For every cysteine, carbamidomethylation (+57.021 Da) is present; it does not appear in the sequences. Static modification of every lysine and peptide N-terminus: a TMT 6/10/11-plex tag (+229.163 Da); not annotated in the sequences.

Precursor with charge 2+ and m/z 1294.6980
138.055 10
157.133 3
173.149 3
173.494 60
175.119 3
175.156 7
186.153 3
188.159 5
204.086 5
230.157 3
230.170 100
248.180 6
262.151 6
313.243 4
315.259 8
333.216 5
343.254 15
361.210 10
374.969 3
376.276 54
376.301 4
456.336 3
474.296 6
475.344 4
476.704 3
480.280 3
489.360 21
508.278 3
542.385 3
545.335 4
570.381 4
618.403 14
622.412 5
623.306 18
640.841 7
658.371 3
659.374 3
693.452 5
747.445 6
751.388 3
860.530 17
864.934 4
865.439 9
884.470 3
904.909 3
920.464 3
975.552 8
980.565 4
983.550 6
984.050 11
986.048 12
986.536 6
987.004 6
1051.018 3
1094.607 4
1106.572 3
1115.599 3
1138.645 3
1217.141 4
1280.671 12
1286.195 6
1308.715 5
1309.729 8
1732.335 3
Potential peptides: {"MFDKNADGYIDLEELK": "99%"}
Molecular formula: C108[13C]12H189N22[15N]3O35S; Mass error: +0.1 ppm; Share of listed intensity explained: 56%; Cleavages seen: 12 of 15; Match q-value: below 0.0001; Source protein: Troponin C, slow skeletal and cardiac muscles (TNNC1, P63317); Protein's organism: Sus scrofa; Observed mass: 2587.381 Da; Stretches of unproven order: A6-D7, G8-I10
Explained peaks:
138.055 10 n/a
157.133 3 n/a
173.149 3 n/a
173.494 60 n/a
175.119 3 n/a
175.156 7 n/a
186.153 3 n/a
188.159 5 n/a
204.086 5 n/a
230.157 3 n/a
230.170 100 cleaved tag
248.180 6 n/a
262.151 6 n/a
313.243 4 n/a
315.259 8 n/a
333.216 5 a1+
343.254 15 n/a
361.210 10 b1+
374.969 3 n/a
376.276 54 y1+
376.301 4 n/a
456.336 3 n/a
474.296 6 n/a
475.344 4 n/a
476.704 3 n/a
480.280 3 a2+
489.360 21 y2+
508.278 3 b2+
542.385 3 n/a
545.335 4 n/a
570.381 4 n/a
618.403 14 y3+
622.412 5 n/a
623.306 18 b3+
640.841 7 n/a
658.371 3 int. DKNA
659.374 3 n/a
693.452 5 n/a
747.445 6 y4+
751.388 3 n/a
860.530 17 y5+
864.934 4 b11++
865.439 9 n/a
884.470 3 n/a
904.909 3 n/a
920.464 3 n/a
975.552 8 y6+
980.565 4 b4+
983.550 6 y13++
984.050 11 y13++ iso1
986.048 12 n/a
986.536 6 n/a
987.004 6 n/a
1051.018 3 n/a
1094.607 4 b5+
1106.572 3 n/a
1115.599 3 n/a
1138.645 3 n/a
1217.141 4 n/a
1280.671 12 b7+
1286.195 6 precursor-NH3++
1308.715 5 y9+
1309.729 8 y9+ iso1
1732.335 3 n/a

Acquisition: The sample comes from Sus scrofa domesticus. The enzyme used for digestion was trypsin. Data were collected with HCD fragmentation on Orbitrap Fusion.